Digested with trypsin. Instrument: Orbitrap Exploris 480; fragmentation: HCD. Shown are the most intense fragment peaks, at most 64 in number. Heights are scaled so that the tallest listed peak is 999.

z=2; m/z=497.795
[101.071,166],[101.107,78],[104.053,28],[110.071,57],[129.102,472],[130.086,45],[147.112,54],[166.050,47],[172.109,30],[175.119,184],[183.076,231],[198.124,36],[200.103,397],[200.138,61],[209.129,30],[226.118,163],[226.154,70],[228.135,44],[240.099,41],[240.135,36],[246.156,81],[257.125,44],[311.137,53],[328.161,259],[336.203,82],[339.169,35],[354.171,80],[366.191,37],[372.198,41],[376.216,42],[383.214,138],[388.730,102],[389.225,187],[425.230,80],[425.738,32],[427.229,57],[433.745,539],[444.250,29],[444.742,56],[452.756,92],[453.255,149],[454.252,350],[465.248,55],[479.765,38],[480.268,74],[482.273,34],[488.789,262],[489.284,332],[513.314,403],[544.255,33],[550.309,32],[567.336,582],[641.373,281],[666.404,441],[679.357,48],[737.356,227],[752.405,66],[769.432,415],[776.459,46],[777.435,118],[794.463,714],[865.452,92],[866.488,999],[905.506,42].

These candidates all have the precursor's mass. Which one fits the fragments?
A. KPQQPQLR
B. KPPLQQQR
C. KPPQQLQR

Answer: A
Tally of matched b and y ions: 8 for A, 5 for B and 5 for C.

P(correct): 99%
Fragment annotation:
* 175.12 = y1 +R
* 513.31 = y4 +PQL
* 641.37 = y5 +Q
* 769.43 = y6 +Q
* 866.49 = y7 +P
* 433.75 = y7++
* 226.15 = b2 +KP
* 482.27 = b4 +QQ
* 752.41 = y6-NH3
* 425.23 = y7-NH3++
* 209.13 = b2-NH3
* 336.20 = b3-H2O
* 465.25 = b4-NH3
* 101.11 = a1
* 488.79 = precursor-H2O++
* 489.28 = precursor-NH3++
* 101.07 = imm Q